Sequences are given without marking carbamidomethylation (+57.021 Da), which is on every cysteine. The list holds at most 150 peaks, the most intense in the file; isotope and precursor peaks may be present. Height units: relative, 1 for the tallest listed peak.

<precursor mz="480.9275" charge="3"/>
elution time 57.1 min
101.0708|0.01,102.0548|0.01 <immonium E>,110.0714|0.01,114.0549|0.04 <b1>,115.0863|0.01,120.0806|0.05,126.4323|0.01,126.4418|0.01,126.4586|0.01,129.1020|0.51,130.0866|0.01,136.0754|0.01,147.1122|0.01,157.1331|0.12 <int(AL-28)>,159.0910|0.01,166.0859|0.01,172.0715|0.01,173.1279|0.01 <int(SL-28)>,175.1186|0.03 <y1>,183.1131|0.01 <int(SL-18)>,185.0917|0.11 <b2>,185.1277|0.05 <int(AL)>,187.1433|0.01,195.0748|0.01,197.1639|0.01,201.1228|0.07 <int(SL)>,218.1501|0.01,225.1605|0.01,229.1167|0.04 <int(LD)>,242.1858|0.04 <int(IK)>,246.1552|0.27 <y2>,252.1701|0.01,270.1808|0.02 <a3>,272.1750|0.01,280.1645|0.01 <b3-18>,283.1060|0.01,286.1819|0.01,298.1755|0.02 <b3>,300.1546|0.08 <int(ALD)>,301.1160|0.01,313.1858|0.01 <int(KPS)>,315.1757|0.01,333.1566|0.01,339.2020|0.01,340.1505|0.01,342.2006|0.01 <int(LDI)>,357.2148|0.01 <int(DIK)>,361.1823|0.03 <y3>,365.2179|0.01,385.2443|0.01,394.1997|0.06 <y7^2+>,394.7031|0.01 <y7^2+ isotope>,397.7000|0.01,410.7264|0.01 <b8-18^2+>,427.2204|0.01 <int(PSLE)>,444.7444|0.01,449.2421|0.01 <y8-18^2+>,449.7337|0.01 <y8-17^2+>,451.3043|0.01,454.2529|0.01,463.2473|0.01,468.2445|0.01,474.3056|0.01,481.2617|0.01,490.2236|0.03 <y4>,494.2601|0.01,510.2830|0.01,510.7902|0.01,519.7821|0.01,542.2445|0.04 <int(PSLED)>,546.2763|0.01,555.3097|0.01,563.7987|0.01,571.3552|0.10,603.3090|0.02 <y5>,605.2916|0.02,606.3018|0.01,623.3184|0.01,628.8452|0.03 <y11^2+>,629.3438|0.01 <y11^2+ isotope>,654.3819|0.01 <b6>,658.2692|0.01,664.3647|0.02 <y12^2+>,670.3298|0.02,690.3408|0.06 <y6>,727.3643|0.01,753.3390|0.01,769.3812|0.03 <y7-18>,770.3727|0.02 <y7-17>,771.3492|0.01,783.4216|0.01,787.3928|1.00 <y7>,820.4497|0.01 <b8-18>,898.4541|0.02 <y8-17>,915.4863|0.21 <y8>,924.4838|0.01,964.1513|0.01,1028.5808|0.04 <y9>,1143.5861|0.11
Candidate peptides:
1. (+42.01)-AALDIKPSLEDAR - 99%
Elemental formula: C62H105N17O22 | Explained intensity: 71% | Cleavages seen: 12 of 12 | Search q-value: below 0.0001 | Protein match: Anthranilate synthase (SMACR_08688, A0A8S8ZG58) | Protein positions: 2-14 | Measured neutral mass: 1439.761 Da
Further peaks fit a co-eluting peptide: EEVEGNIVPSLVR, charge 3, m/z 480.93; its peaks: y4 474.3056, y5 571.3552, b6 658.2692, b7 771.3492

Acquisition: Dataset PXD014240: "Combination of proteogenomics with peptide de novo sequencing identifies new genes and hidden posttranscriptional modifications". Sample organism: Sordaria macrospora. Sample details: strain: R19027 (wild type); genotype: wild type; genome: PRJNA391581; material: mycelium; time: 7 days; medium: BMM liquid medium; method: trypsin digestion, pH 8. Digestion of the proteins employed trypsin.